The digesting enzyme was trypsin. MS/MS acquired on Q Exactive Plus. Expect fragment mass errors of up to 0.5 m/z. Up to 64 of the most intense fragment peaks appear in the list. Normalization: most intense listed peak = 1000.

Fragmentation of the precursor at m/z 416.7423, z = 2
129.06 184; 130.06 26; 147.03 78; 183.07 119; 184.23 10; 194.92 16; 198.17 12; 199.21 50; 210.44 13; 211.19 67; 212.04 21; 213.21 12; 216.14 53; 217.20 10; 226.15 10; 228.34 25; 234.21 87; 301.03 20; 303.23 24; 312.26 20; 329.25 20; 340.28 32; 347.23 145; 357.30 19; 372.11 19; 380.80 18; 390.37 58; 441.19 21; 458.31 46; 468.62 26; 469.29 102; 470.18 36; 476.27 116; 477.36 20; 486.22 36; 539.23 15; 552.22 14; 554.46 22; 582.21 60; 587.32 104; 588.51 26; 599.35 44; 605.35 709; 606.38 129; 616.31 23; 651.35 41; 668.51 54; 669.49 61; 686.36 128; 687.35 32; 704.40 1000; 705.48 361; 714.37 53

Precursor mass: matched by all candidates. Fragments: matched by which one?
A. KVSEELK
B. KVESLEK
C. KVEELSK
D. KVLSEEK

(C)
Matching b and y ions: 6 for A, 8 for B, 12 for C and 6 for D.

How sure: 99%
Marked peaks: [(147.03, "y1"), (234.21, "y2"), (347.23, "y3"), (476.27, "y4"), (605.35, "y5"), (303.23, "y5^2"), (704.40, "y6"), (486.22, "b4"), (599.35, "b5"), (686.36, "b6"), (129.06, "y1-18"), (216.14, "y2-18"), (587.32, "y5-18"), (211.19, "b2-17"), (340.28, "b3-17"), (469.29, "b4-17"), (470.18, "b4-17 M+1"), (477.36, "y4 M+1"), (588.51, "y5-18 M+1"), (606.38, "y5 M+1"), (705.48, "y6 M+1")]